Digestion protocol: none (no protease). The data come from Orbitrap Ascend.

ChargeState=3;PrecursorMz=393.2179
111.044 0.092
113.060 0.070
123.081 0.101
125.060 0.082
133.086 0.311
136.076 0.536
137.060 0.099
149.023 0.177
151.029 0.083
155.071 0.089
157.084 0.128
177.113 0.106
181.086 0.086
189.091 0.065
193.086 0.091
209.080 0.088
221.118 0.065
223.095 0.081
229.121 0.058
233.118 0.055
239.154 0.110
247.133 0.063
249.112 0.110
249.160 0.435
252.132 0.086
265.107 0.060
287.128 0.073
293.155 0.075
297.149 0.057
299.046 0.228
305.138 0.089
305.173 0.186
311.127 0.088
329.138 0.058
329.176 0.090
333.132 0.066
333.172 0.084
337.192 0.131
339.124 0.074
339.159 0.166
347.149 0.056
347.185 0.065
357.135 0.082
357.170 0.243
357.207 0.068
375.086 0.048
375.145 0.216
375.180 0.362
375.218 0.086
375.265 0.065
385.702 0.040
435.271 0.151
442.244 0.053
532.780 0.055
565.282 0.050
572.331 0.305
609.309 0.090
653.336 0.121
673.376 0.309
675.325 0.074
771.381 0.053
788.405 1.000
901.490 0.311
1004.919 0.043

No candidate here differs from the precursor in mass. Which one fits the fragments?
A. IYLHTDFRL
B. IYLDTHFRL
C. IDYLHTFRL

B = IYLDTHFRL.

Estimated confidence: confident, 99%
Explained peaks: y3 (435.271); y4 (572.331); y5 (673.376); y5++ (337.192); y6 (788.405); y7 (901.490); y8++ (532.780); y6-NH3 (771.381); y6-H2O++ (385.702); y7-H2O++ (442.244); a2 (249.160); imm Y (136.076)